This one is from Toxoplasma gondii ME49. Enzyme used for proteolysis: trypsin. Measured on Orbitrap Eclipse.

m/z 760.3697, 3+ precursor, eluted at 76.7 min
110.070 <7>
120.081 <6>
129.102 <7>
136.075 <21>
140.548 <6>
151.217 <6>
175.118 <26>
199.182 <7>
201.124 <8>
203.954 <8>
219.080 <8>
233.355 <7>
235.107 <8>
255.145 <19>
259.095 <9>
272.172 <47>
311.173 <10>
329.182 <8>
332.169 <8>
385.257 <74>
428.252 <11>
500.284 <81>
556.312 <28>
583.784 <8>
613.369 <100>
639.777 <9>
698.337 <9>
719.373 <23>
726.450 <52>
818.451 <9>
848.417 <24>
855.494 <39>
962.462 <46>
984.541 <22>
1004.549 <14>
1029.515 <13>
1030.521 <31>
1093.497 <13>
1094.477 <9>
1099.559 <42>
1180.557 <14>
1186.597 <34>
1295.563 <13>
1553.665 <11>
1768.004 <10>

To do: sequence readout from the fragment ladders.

Neutral mass 2278.087 Da (precursor m/z 760.3697, 3+).

Starting from water plus a proton (19.018), the y series reads from the C-terminus:
y1 175.118: +156.100 = R
y2 272.172: +97.054 = P
y3 385.257: +113.085 = L/I
y4 500.284: +115.027 = D
y5 613.369: +113.085 = L/I
y6 726.450: +113.081 = L/I
y7 855.494: +129.044 = E
y8 984.541: +129.047 = E
y9 1099.559: +115.018 = D
y10 1186.597: +87.038 = S
Remainder from the last y ion to MH+: 1092.50 = unidentified residues

b fragments, read from the N-terminus, starting with one proton (1.007):
b(n) 329.182: +328.175 = unidentified residues
b(n) 428.252: +99.070 = V
b(n) 556.312: +128.060 = Q
b(n) 719.373: +163.061 = Y
b(n) 848.417: +129.044 = E
b(n) 962.462: +114.045 = N
b(n) 1093.497: +131.035 = M
b(n) 1295.563: +202.066 = perhaps A + M, or D + S (order unknown)
b(n) 1553.665: +258.102 = a gap consistent with E + E

Combined: [328.175]VQYENMSDEELLDLPR. These steps give only the mass of each gap. Leu and Ile weigh the same, so both are written L.

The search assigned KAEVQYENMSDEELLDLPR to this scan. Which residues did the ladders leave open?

KAE weighs 328.175, for the gap of 328.175.
Whole peptide: calculated 2278.079 Da, measured 2278.087.

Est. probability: 99%
Identified fragments: 136.075 immonium Y | 175.118 y1 | 219.080 internal-MS | 255.145 y2-NH3 | 259.095 internal-EE | 272.172 y2 | 311.173 b3-H2O | 329.182 b3 | 385.257 y3 | 428.252 b4 | 500.284 y4 | 556.312 b5 | 613.369 y5 | 639.777 b11-NH3++ | 719.373 b6 | 726.450 y6 | 848.417 b7 | 855.494 y7 | 962.462 b8 | 984.541 y8 | 1093.497 b9 | 1099.559 y9 | 1186.597 y10 | 1295.563 b11 | 1553.665 b13